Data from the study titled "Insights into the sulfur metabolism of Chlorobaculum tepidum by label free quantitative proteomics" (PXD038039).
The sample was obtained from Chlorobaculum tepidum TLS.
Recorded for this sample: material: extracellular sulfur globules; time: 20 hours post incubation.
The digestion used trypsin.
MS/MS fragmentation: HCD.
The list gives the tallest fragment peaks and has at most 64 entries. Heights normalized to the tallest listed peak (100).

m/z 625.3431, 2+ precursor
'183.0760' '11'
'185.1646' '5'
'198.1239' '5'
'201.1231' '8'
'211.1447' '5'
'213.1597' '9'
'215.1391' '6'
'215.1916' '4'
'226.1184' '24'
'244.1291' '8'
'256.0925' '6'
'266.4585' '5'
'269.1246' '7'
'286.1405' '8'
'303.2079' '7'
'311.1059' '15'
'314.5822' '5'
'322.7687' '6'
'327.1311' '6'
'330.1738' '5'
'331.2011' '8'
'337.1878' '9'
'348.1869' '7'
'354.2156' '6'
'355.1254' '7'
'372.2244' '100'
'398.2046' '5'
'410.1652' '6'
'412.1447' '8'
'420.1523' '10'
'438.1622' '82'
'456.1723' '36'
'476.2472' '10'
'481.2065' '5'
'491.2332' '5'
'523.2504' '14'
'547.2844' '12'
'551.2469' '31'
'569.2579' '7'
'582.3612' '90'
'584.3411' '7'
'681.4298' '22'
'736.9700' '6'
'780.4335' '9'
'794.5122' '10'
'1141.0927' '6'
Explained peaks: 372.2244: y3 +PQK | 582.3612: y5 +PL | 681.4298: y6 +V | 794.5122: y7 +L | 183.0760: b2 +[-17.0265]-QA | 355.1254: b4 +DG | 456.1723: b5 +T | 569.2579: b6 +L | 354.2156: y3-H2O | 438.1622: b5-H2O | 551.2469: b6-H2O | 327.1311: a4 | 185.1646: int(LV-CO) | 198.1239: int(PQ-CO) | 211.1447: int(PL) | 213.1597: int(LV) | 215.1391: int(TL) | 226.1184: int(PQ)
Interpretation: [-17.0265]-QADGTLVPLPQK, 0.99
Modified residues: cyclisation to pyroglutamate on the N-terminus; Formula: C56H92N14O18; Monoisotopic mass: 1248.6714 Da; Explained intensity: 69%; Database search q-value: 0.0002; Neutral mass: 1248.672 Da